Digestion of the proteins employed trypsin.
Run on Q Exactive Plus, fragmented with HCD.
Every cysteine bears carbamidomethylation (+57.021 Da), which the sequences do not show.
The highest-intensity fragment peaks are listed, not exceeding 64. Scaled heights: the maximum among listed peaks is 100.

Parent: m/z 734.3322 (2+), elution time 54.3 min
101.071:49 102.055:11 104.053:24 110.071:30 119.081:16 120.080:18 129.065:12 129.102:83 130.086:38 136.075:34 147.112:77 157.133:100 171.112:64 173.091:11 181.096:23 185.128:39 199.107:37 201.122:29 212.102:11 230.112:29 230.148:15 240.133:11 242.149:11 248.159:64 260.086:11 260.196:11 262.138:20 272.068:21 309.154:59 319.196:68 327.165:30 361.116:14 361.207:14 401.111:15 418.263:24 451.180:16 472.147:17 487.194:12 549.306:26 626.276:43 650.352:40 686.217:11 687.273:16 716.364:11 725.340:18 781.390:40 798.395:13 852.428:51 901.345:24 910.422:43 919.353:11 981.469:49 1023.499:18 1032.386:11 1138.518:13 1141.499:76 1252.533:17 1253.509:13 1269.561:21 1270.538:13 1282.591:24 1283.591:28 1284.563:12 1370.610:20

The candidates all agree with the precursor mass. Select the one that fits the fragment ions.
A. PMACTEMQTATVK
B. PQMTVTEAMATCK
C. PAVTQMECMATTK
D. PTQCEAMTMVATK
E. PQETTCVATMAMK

Answer: D, PTQCEAMTMVATK. Matched ions (b and y): 3 for A, 2 for B, 3 for C, 17 for D and 2 for E.

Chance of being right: 99%
Assigned peaks: {"147.112": "y(1)", "248.159": "y(2)", "319.196": "y(3)", "418.263": "y(4)", "549.306": "y(5)", "650.352": "y(6)", "781.390": "y(7)", "852.428": "y(8)", "981.469": "y(9)", "1141.499": "y(10)", "1269.561": "y(11)", "1370.610": "y(12)", "199.107": "b(2)", "327.165": "b(3)", "487.194": "b(4)", "687.273": "b(6)", "919.353": "b(8)", "129.102": "y(1)-H2O", "130.086": "y(1)-NH3", "230.148": "y(2)-H2O", "1252.533": "y(11)-NH3", "626.276": "y(11)-H2O++", "181.096": "b(2)-H2O", "309.154": "b(3)-H2O", "901.345": "b(8)-H2O", "1032.386": "b(9)-H2O", "171.112": "a(2)", "173.091": "int(AT)", "212.102": "int(TQ-H2O)", "230.112": "int(TQ)", "361.116": "int(CEA)", "101.071": "immonium Q", "102.055": "immonium E", "104.053": "immonium M"}